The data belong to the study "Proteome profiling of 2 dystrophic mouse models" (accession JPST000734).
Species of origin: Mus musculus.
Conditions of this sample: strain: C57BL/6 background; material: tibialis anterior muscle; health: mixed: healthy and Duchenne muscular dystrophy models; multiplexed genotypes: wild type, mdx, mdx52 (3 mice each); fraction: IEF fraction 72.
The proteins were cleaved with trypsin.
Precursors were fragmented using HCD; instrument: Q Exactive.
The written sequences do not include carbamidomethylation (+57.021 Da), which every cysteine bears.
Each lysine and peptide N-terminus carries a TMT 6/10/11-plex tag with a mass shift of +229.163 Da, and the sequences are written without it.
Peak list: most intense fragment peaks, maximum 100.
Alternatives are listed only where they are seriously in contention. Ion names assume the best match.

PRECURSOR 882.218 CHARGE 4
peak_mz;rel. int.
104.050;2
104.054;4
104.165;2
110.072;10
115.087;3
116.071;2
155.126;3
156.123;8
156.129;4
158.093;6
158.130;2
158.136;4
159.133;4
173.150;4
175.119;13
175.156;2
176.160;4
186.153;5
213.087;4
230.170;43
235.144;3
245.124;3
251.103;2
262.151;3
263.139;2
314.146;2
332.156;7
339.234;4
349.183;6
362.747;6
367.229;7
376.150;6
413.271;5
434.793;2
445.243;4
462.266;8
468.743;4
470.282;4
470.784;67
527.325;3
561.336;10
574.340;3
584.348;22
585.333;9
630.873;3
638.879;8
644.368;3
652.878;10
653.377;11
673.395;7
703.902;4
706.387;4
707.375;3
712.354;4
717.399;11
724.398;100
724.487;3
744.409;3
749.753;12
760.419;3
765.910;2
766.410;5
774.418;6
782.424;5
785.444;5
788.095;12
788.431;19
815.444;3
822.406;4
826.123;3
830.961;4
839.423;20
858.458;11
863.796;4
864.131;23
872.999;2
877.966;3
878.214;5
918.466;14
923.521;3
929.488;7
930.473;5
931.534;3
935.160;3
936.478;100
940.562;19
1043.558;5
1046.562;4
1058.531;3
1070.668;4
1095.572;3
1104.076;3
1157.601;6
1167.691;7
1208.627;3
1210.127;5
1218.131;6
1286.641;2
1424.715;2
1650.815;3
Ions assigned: 175.119 (y1 +R), 262.151 (y2 +S), 349.183 (y3 +S), 462.266 (y4 +L), 561.336 (y5 +V), 724.398 (y6 +Y), 839.423 (y7 +N(deam)), 936.478 (y8 +P), 468.743 (y8++), 367.229 (b1 +H), 724.487 (b2 +K), 362.747 (b2++), 413.271 (b3++ +T), 940.562 (b4 +D), 470.784 (b4++), 527.325 (b5++ +L), 1167.691 (b6 +N), 584.348 (b6++), 652.878 (b7++ +H), 717.399 (b8++ +E), 774.418 (b9++ +N), 830.961 (b10++ +L), 673.395 (b11+++ +K), 749.753 (b14+++ +GGD), 788.095 (b15+++ +D), 864.131 (b17+++ +LD), 158.093 (y1-NH3), 245.124 (y2-NH3), 332.156 (y3-NH3), 445.243 (y4-NH3), 706.387 (y6-H2O), 707.375 (y6-NH3), 822.406 (y7-NH3), 918.466 (y8-H2O), 644.368 (b7-NH3++), 765.910 (b9-NH3++), 339.234 (a1), 877.966 (precursor-NH3++++), 213.087 (internal DP), 235.144 (internal YV-CO), 263.139 (internal YV), 376.150 (internal PN(deam)Y), 574.340 (internal KTD), 110.072 (imm H), 230.170 (cleaved tag), 653.377 (b7++ iso1), 788.431 (b15+++ iso1), 878.214 (precursor-NH3++++ iso1)
Proposed peptide: HKTDLNHENLKGGDDLDPN(deam)YVLSSR, probability 99%
Formula: C144[13C]12H248N39[15N]3O50
Theoretical neutral mass: 3524.8468 Da
Share of listed intensity explained: 76%
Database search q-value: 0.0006
Source protein: Creatine kinase M-type (Ckm, P07310)
Protein's organism: Mus musculus
Precursor neutral mass: 3524.843 Da
Residues whose order the peaks leave open: G12-D14, L16-D17